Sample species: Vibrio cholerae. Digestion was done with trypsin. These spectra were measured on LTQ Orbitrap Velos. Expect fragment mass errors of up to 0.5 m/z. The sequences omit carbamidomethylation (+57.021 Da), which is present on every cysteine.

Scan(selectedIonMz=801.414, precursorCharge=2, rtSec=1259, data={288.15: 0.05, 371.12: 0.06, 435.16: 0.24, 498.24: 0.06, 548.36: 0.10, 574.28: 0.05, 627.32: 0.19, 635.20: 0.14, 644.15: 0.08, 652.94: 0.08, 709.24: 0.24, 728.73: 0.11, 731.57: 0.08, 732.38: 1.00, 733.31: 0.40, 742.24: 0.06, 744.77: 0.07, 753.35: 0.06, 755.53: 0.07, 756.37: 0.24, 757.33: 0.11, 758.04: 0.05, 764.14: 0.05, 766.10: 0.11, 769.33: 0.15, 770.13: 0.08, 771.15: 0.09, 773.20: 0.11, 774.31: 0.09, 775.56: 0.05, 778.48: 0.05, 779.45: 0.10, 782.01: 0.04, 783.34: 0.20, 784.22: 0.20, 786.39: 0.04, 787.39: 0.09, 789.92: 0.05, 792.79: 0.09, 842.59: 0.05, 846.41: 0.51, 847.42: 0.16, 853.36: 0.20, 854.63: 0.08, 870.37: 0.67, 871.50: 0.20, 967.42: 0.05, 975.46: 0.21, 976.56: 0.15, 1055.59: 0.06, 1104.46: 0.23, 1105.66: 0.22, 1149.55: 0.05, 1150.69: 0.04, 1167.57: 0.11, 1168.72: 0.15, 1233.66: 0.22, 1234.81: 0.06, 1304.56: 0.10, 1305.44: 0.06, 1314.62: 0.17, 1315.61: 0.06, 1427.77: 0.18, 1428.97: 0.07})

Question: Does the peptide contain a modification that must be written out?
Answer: Yes: oxidation on M12.

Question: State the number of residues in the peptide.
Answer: Peptide length = 14 residues.

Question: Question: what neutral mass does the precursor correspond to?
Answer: 1600.813 Da, where the mass equals 2 times (m/z − 1.00728).

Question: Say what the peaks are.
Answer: 288.15 is y2 +LR, 435.16 is y3 +M[Oxidation], 548.36 is y4 +L, 635.20 is y5 +S, 732.38 is y6 +P, 846.41 is y7 +N, 975.46 is y8 +E, 1104.46 is y9 +E, 1233.66 is y10 +E, 1304.56 is y11 +A, 652.94 is y11^2, 709.24 is y12^2 +I, 766.10 is y13^2 +L, 498.24 is b5, 627.32 is b6 +E, 756.37 is b7 +E, 870.37 is b8 +N, 967.42 is b9 +P, 1167.57 is b11 +SL, 1314.62 is b12 +M[Oxidation], 1427.77 is b13 +L, 853.36 is b8-NH3, 1149.55 is b11-H2O, 733.31 is y6 iso1, 757.33 is b7 iso1, 847.42 is y7 iso1, 871.50 is b8 iso1, 976.56 is y8 iso1, 1150.69 is b11-H2O iso1, 1234.81 is y10 iso1, 1305.44 is y11 iso1, 1315.61 is b12 iso1, 1428.97 is b13 iso1

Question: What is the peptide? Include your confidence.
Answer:
#1 ALIAEEENPSLM[Oxidation]LR (prob. 99%)

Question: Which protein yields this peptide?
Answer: Iron-sulfur cluster insertion protein ErpA (erpA, Q9KU96), residues 20 to 33.

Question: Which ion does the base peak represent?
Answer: m/z 732.38 is identified as y6, representing the last 6 residues (PSLMLR), charge 1+.